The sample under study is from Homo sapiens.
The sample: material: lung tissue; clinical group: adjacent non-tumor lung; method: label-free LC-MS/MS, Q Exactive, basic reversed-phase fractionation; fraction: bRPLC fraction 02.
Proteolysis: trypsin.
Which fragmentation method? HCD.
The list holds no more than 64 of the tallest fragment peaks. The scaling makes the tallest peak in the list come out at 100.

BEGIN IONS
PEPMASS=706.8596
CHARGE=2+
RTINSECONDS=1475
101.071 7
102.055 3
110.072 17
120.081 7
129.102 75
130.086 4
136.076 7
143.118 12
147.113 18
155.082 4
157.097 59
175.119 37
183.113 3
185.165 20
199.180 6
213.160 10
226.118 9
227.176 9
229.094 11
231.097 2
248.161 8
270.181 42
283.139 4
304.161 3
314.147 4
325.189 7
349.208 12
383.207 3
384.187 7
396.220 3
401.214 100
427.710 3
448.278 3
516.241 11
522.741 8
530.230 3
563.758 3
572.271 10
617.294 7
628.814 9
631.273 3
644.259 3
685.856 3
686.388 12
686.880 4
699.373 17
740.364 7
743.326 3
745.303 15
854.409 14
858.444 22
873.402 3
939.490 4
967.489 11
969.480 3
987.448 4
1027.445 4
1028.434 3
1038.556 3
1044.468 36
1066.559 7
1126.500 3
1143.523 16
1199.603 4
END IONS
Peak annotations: 175.119 y1 +R, 304.161 y2 +E, 401.214 y3 +P, 516.241 y4 +D, 631.273 y5 +D, 745.303 y6 +N, 873.402 y7 +K, 987.448 y8 +N, 1044.468 y9 +G, 522.741 y9 2+, 572.271 y10 2+ +V, 628.814 y11 2+ +L, 157.097 b1 +(+43.01)-I, 270.181 b2 +L, 383.207 y3-H2O, 384.187 y3-NH3, 1027.445 y9-NH3, 1126.500 y10-NH3, 563.758 y10-NH3 2+, 129.102 a1, 185.165 LV-CO internal, 213.160 LV internal, 102.055 immonium E
Leading candidate: (+43.01)-ILVGNKNDDPER
Assignment confidence: 0.99
Formula: C58H97N19O22 | Precursor error: -0.6 ppm | Cleavages seen: 11 of 11 | Precursor neutral mass: 1411.705 Da